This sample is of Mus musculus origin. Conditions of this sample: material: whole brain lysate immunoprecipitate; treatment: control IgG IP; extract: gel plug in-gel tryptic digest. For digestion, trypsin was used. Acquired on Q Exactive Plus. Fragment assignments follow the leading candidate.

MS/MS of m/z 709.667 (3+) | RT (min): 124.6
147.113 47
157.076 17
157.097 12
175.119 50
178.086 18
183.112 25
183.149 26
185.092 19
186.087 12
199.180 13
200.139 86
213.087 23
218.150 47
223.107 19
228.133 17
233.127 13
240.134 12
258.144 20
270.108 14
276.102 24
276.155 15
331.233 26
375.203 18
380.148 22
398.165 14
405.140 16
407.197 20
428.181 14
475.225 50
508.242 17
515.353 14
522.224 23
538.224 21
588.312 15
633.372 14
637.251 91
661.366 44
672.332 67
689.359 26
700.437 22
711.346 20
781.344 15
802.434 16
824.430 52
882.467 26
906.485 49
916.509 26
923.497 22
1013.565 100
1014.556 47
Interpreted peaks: 147.113 = y1 | 218.150 = y2 | 331.233 = y3 | 515.353 = y5 | 700.437 = y7 | 916.509 = y9 | 1013.565 = y10 | 228.133 = b2 | 375.203 = b3 | 781.344 = b6 | 200.139 = a2
Proposed sequence: NLFMQM(+15.99)GM(+15.99)EPSENAAIIAK
Est. probability: 45%
Other contenders: NLFM(+15.99)QMGM(+15.99)EPSENAAIIAK (35%); NLFM(+15.99)QM(+15.99)GMEPSENAAIIAK (15%)
The fragments leave the site open.
From protein: Neurabin-1 (Ppp1r9a, H3BJD6)
Taxon: Mus musculus
Measured neutral mass: 2125.979 Da